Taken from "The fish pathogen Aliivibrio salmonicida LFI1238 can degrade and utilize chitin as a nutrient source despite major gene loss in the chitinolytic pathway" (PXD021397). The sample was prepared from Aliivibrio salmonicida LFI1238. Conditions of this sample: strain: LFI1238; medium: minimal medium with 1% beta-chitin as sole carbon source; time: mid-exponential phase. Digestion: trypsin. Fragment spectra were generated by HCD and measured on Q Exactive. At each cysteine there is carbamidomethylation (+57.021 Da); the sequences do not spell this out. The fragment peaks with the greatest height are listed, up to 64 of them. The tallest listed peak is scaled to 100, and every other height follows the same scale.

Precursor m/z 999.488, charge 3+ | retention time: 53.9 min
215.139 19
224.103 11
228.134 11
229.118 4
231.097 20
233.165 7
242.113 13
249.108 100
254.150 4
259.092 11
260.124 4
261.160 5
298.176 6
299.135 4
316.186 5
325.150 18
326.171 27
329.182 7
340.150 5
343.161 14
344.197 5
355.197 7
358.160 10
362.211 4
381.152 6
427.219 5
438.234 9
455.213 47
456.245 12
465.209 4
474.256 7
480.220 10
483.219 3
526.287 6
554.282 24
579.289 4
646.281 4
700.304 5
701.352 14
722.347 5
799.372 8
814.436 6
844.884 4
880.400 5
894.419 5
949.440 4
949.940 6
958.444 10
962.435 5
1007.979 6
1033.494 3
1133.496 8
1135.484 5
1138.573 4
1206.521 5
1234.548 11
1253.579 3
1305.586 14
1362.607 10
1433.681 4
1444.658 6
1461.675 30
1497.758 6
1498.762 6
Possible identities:
* GVATGNYGYVHQDVPVEEVFITGTTITE (confidence 0.90)
Modified residues: none; Formula: C134H202N32O46; Cleavages seen: 7 of 27; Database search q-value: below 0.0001; Protein's organism: Aliivibrio salmonicida; Observed mass: 2995.442 Da; Residues the ladder does not order: G1-A3, G5-D13, P15-E18, F20-I26, T27-E28
Fragment matches: b(3) at 228.134; y(2)-H2O at 231.097; internal TGT-H2O at 242.113; y(2) at 249.108; internal TGT at 260.124; internal TTI-H2O at 298.176; internal TTI at 316.186; internal PVE at 326.171; b(4) at 329.182; internal VEE-H2O at 340.150; internal QDV at 343.161; internal VEE at 358.160; internal HQD at 381.152; internal PVEE at 455.213; internal VHQD at 480.220; b(6)-NH3 at 483.219; internal PVEEV at 554.282; b(7)-NH3 at 646.281; internal PVEEVF at 701.352; b(18)-H2O++ at 949.440; b(18)-H2O++ 13C at 949.940; b(18)++ at 958.444; b(19)++ at 1007.979; b(13) at 1362.607; a(14) at 1433.681; b(14)-NH3 at 1444.658; b(14) at 1461.675